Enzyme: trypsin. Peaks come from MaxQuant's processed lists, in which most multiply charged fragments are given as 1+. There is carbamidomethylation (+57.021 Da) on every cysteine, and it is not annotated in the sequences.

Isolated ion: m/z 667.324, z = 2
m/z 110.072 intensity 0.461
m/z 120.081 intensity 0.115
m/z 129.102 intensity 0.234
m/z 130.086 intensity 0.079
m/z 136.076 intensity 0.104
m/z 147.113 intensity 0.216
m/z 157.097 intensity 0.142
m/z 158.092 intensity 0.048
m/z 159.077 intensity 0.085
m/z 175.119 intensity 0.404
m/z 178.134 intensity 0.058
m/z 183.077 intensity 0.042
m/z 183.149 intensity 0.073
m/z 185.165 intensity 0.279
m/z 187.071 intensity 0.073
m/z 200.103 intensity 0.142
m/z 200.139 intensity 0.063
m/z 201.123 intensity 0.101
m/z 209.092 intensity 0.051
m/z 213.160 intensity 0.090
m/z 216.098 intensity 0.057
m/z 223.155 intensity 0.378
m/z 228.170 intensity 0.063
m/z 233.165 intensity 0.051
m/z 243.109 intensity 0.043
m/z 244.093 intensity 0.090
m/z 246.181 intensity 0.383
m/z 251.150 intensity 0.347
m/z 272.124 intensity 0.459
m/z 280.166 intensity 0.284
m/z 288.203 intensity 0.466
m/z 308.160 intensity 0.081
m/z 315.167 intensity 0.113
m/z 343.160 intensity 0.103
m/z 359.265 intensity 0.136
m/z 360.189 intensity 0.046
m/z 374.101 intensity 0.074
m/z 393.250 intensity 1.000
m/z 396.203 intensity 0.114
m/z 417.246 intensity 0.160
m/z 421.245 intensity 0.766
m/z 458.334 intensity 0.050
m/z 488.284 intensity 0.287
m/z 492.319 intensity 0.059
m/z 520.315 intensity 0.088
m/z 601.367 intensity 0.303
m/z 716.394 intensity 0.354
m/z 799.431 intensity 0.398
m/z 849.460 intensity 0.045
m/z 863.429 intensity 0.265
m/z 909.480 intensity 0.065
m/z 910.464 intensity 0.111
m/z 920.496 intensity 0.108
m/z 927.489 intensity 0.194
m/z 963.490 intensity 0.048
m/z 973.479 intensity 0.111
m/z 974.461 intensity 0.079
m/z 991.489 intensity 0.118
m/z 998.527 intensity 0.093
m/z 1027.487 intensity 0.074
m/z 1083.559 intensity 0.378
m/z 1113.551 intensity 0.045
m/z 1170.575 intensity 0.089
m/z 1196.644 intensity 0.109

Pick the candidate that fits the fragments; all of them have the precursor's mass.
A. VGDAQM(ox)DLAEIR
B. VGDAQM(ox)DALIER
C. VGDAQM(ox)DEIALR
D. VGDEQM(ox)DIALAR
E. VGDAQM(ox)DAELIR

Candidate A: VGDAQM(ox)DLAEIR. Per candidate, the matched b and y ions number 11 for A, 9 for B, 9 for C, 3 for D and 9 for E.

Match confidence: 99%
Assignments: [(175.119, "y1+"), (288.203, "y2+"), (417.246, "y3+"), (488.284, "y4+"), (601.367, "y5+"), (716.394, "y6+"), (863.429, "y7+"), (991.489, "y8+"), (157.097, "b2+"), (272.124, "b3+"), (343.160, "b4+"), (158.092, "y1-NH3+"), (799.431, "y7-CH4SO+"), (927.489, "y8-CH4SO+"), (973.479, "y8-H2O+"), (974.461, "y8-NH3+"), (998.527, "y9-CH4SO+"), (1113.551, "y10-CH4SO+"), (1170.575, "y11-CH4SO+"), (129.102, "a2+"), (315.167, "a4+"), (244.093, "int(GDA)")]